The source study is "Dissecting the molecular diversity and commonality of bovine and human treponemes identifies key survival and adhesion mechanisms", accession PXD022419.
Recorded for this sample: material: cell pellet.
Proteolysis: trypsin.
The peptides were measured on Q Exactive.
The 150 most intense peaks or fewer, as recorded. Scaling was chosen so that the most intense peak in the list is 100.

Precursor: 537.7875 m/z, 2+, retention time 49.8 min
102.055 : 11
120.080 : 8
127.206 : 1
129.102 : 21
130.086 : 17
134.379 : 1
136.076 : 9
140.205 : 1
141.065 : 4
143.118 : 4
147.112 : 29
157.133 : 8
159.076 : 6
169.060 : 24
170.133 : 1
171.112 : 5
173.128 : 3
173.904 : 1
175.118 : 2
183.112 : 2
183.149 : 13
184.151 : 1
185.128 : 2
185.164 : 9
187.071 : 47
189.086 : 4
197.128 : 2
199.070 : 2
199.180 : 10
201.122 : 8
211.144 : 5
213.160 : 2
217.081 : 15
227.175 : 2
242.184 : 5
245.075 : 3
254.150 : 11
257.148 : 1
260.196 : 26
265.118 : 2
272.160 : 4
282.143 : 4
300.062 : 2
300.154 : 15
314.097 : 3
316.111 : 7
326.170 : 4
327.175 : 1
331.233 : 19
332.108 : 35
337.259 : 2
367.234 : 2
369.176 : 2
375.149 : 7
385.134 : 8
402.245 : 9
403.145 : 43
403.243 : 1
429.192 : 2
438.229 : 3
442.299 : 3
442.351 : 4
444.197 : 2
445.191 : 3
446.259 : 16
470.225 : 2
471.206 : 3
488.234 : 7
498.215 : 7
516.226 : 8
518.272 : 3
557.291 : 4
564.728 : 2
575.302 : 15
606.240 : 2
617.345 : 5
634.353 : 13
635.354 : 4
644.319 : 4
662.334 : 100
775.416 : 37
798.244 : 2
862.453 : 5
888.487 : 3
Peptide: EGLLSEDALK
Confidence: 99%
PTMs: none
Precursor error: -0.0 ppm
Explained intensity: 74%
Bond coverage: 8 of 9
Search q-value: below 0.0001
Source protein: Ribosome-recycling factor (frr, A0AA87TEF2)
Residues: 144-153
Peaks accounted for: a1 102.055, y1-H2O 129.102, y1-NH3 130.086, internal GL-CO 143.118, y1 147.112, internal AL-CO 157.133, a2 159.076, b2-H2O 169.060, internal GL 171.112, internal LS-CO 173.128, internal LS-H2O 183.112, internal AL 185.128, b2 187.071, internal SE-CO 189.086, internal SE-H2O 199.070, internal LL-CO 199.180, internal LS 201.122, internal SE 217.081, internal LL 227.175, y2-H2O 242.184, internal ED 245.075, y2 260.196, a3 272.160, b3-H2O 282.143, b3 300.154, internal SED-H2O 314.097, internal EDA 316.111, y3 331.233, internal SED 332.108, internal SEDA 403.145, internal LSED 445.191, y4 446.259, y5-H2O 557.291, y5 575.302, y6-H2O 644.319, y6 662.334, y7 775.416